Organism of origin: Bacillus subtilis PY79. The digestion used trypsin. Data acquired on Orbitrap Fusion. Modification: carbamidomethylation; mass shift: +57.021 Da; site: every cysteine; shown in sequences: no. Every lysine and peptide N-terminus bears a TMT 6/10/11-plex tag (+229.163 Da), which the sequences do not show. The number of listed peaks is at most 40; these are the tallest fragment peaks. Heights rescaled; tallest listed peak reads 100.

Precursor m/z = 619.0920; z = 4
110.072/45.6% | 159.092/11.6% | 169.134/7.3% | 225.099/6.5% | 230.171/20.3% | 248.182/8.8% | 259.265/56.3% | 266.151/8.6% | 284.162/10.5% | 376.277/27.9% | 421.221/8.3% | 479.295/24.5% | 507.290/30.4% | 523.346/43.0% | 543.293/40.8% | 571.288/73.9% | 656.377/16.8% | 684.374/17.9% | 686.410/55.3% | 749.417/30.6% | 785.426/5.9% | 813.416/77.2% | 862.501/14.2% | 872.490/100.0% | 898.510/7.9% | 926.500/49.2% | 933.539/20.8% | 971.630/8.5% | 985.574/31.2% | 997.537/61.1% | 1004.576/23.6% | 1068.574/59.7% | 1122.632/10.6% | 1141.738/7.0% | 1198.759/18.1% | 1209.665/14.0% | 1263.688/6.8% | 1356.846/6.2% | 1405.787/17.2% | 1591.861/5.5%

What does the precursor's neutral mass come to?
(m/z − 1.00728) × 4 = 2472.339 Da.

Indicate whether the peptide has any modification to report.
Yes (oxidation on M1).

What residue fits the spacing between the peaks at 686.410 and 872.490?
Delta = 186.080; match: tryptophan (W) (residue mass 186.079).

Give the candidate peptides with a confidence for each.
M(+15.99)GHIELAAPVSHIWYFK
Est. probability: 99%
Other candidates: none found

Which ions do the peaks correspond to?
| m/z | ion |
|---|---|
| 872.490 | y4 |
| 813.416 | b5 |
| 571.288 | b3 |
| 997.537 | b7 |
| 1068.574 | b8 |
| 686.410 | y3 |
| 926.500 | b6 |
| 110.072 | imm(H) |
| 523.346 | y2 |
| 543.293 | a3 |
| 985.574 | y5 |
| 749.417 | b5-CH4SO |
| 507.290 | b3-CH4SO |
| 376.277 | y1 |
| 1004.576 | b8-CH4SO |
| 933.539 | b7-CH4SO |
| 230.171 | intact tag |
| 684.374 | b4 |
| 1405.787 | y9 |
| 656.377 | a4 |
| 862.501 | b6-CH4SO |
| 1209.665 | y7 |
| 159.092 | imm(W) |
| 1122.632 | y6 |
| 284.162 | internal-PVS |
| 266.151 | internal-PVS-H2O |
| 421.221 | internal-PVSH |
| 898.510 | a6 |
| 225.099 | internal-SH |
| 785.426 | a5 |

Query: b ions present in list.
b3, b4, b5, b6, b7 and b8.